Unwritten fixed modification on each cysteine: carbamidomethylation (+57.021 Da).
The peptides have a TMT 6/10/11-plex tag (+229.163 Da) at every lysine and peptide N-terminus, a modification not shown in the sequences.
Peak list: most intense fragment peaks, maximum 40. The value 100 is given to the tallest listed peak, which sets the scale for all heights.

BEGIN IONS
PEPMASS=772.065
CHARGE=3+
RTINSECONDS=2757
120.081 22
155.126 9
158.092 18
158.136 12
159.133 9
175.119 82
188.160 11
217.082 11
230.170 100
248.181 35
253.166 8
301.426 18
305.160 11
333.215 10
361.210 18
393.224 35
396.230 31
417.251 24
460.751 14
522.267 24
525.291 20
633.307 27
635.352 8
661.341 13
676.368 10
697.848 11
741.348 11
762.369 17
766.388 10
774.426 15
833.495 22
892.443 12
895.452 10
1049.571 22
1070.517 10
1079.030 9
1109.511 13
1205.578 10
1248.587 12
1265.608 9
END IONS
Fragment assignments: y1 +R at 175.12; y3 +AF at 393.22; y4 +E at 522.27; y6 2+ +IR at 396.23; y7 2+ +E at 460.75; y10 +SEE at 1265.61; y10 2+ at 633.31; y12 2+ +TD at 741.35; b1 +M at 361.21; b3 +KD at 833.50; b3 2+ at 417.25; b5 +TD at 1049.57; b5 2+ at 525.29; b8 2+ +SEE at 697.85; b9 2+ +E at 762.37; y1-NH3 at 158.09; y2-NH3 at 305.16; y5-NH3 at 661.34; y6-NH3 at 774.43; y10-NH3 at 1248.59; a1 at 333.22; precursor-NH3 3+ at 766.39; int(DT) at 217.08; Imm-F at 120.08; whole tag at 230.17
What it could be:
#1 MKDTDSEEEIREAFR - very strong
Modifications: only the fixed ones; Calculated mass: 2313.1677 Da; Share of listed intensity explained: 76%; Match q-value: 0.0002

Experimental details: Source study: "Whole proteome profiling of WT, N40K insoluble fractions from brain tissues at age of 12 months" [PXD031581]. Sample source (organism): Mus musculus. Conditions of this sample: run type: fraction series; material: hippocampus; time: 12 months of age; extract: RIPA-insoluble fraction (8 M urea, 2% SDS); tmt mix: wild type and N40K transgenic; fraction: 35. Digestion protease: trypsin. Acquired on Q Exactive HF with HCD.